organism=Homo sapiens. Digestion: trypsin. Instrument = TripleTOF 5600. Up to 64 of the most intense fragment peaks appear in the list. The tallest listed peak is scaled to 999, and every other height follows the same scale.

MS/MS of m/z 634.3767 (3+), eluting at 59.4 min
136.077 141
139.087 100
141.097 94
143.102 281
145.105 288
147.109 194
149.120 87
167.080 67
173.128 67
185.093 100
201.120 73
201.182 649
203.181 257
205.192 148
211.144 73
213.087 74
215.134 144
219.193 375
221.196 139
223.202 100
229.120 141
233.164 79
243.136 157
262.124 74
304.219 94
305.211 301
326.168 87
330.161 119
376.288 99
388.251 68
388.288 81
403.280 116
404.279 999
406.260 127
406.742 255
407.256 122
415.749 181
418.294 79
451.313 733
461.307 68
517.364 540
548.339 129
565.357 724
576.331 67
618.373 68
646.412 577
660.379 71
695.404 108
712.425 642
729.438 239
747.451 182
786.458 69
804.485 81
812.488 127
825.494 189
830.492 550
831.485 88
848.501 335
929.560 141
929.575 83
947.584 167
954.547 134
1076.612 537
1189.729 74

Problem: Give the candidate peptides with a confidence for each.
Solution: (+304.21)-VLETTVEIFNK(+304.21) 0.99

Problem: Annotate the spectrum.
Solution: 451.31 (y1); 565.36 (y2); 712.43 (y3); 825.49 (y4); 954.55 (y5); 404.28 (b1); 517.36 (b2); 646.41 (b3); 747.45 (b4); 848.50 (b5); 1076.61 (b7); 548.34 (y2-NH3); 695.40 (y3-NH3); 729.44 (b4-H2O); 830.49 (b5-H2O); 929.56 (b6-H2O); 376.29 (a1); 305.21 (intact tag)

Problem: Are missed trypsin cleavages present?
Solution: None were missed.